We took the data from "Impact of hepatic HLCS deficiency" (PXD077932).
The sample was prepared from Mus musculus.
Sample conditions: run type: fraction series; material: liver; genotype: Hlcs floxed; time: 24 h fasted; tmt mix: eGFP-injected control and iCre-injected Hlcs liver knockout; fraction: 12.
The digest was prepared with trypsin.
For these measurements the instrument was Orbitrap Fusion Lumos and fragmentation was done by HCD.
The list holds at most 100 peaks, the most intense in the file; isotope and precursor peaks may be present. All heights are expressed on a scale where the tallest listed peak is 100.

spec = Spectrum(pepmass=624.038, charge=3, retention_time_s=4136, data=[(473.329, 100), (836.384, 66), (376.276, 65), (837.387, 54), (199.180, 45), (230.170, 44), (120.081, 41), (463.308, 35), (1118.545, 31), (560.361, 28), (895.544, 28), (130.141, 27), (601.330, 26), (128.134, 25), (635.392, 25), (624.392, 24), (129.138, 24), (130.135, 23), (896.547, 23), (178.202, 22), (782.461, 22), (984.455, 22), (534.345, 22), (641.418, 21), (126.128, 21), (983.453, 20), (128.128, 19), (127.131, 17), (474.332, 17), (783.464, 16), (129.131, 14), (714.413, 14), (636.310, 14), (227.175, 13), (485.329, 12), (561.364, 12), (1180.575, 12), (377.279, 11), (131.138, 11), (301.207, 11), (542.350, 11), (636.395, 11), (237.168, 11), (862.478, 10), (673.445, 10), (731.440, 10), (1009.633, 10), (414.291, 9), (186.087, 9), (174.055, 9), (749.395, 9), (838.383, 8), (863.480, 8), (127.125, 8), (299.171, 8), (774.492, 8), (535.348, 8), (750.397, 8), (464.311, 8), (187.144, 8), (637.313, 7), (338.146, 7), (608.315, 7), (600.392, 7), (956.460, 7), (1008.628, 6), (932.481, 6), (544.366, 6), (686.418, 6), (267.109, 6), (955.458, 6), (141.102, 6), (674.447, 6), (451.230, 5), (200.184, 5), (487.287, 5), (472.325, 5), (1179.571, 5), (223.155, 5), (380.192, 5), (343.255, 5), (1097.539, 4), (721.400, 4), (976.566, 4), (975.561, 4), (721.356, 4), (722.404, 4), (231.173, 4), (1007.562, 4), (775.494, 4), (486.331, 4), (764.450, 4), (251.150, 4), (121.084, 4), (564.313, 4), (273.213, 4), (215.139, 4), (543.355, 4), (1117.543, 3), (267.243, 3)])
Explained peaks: 376.276 -> y1; 463.308 -> y2; 534.345 -> y3; 635.392 -> y4; 782.461 -> y5; 895.544 -> y6; 1008.628 -> y7; 227.175 -> b2; 862.478 -> b8; 975.561 -> b9; 223.155 -> y2-18(2+); 764.450 -> y5-18; 199.180 -> a2; 299.171 -> IAN internal; 338.146 -> AEH internal; 380.192 -> EHI internal; 451.230 -> LAEH internal; 120.081 -> Imm-F; 230.170 -> intact tag; 126.128 -> reporter; 127.125 -> reporter; 127.131 -> reporter; 128.128 -> reporter; 128.134 -> reporter; 129.131 -> reporter; 129.138 -> reporter; 130.135 -> reporter; 130.141 -> reporter; 131.138 -> reporter; 121.084 -> Imm-F iso1; 200.184 -> a2 iso1; 231.173 -> intact tag iso1; 377.279 -> y1 iso1; 464.311 -> y2 iso1; 535.348 -> y3 iso1; 636.395 -> y4 iso1; 783.464 -> y5 iso1; 863.480 -> b8 iso1; 896.547 -> y6 iso1; 976.566 -> b9 iso1
Rank 1: LIANLAEHILFTASK[TMT6plex] (confident, 99%)
Modified residues: a TMT 6/10/11-plex tag on K15
Matched intensity: 47%
Backbone bonds with an ion: 8 of 14
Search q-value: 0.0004
Source protein: Glycerol-3-phosphate acyltransferase 1, mitochondrial (Gpam, Q61586)
Residues: 464-478
Species: Mus musculus
Precursor neutral mass: 1869.092 Da
Stretches of unproven order: A3-H8